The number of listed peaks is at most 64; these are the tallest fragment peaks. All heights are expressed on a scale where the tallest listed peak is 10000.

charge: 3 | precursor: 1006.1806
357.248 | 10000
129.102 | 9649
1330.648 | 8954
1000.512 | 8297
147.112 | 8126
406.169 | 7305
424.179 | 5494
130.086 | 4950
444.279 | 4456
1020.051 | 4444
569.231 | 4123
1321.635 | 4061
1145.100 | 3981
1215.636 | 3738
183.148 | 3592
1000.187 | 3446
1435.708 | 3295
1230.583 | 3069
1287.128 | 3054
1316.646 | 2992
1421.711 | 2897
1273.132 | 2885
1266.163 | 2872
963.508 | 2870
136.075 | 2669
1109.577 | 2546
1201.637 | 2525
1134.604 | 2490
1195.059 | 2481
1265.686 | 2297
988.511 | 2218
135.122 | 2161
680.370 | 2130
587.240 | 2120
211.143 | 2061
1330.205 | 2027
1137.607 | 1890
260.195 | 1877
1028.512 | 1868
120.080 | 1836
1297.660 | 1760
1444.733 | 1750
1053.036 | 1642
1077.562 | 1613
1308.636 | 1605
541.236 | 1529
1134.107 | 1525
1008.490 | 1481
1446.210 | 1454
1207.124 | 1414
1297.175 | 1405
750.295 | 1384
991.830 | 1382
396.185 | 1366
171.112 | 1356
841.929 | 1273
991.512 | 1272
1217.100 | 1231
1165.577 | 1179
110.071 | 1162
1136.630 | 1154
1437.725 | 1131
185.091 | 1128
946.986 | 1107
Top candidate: (pyro)-QGGPTYYIDTNALRVPRENMEAISPLK (high)
Mods: cyclisation to pyroglutamate on the N-terminus; Formula: C133H210N36O42S; Error: +2.5 ppm; Explained intensity: 61%; Cleavages seen: 11 of 26; Protein match: Actin-like protein 6A (ACTL6A, O96019); Position in protein: 63-89; Observed mass: 3015.520 Da
Marked peaks: 129.10: y1-H2O | 130.09: y1-NH3 | 136.08: Y immonium | 147.11: y1 | 183.15: PL-CO internal | 185.09: SP internal | 211.14: PL internal | 260.20: y2 | 357.25: y3 | 396.19: a5 | 406.17: b5-H2O | 424.18: b5 | 444.28: y4 | 569.23: b6-H2O | 587.24: b6 | 750.30: b7 | 1020.05: y18²⁺ | 1077.56: y19²⁺ | 1134.11: y20²⁺ | 1134.60: y20²⁺ 13C | 1195.06: b21²⁺ | 1207.12: y21-NH3²⁺ | 1215.64: y21²⁺ | 1230.58: b22²⁺ | 1287.13: b23²⁺ | 1297.18: y22²⁺ | 1321.64: b24-H2O²⁺ | 1330.65: b24²⁺ | 1435.71: b26²⁺ | 1444.73: y26-NH3²⁺

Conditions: Sample: Homo sapiens. Proteins were proteolysed with trypsin. The peptide ions were fragmented by HCD.